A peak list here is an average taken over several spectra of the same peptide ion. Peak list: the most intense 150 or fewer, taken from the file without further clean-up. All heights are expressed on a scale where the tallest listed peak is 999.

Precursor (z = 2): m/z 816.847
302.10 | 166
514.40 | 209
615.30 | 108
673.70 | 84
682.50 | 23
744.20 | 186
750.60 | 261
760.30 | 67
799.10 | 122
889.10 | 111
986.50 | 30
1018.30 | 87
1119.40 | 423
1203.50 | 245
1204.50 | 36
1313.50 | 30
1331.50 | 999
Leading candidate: EEAAITEESGDAQPAD (0.90)
PTMs: none
Theoretical neutral mass: 1631.6799 Da
Intensity explained: 80%
Protein match: Nascent polypeptide-associated complex subunit alpha (egd2, P87147)
Taxon: Schizosaccharomyces pombe
Order not fixed by the main ion series: E1-I5, S9-A12, P14-D16
Annotation: 1331.50: b13; 1119.40: y11; 1203.50: b12; 514.40: b5; 744.20: b7; 302.10: y3 or a3; 615.30: b6; 1018.30: y10; 760.30: y8; 1204.50: b12 M+1; 1313.50: b13-H2O

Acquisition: The sample was obtained from Schizosaccharomyces pombe. Ions fragmented via CID. MS2 resolution: low (0.5 m/z tolerance).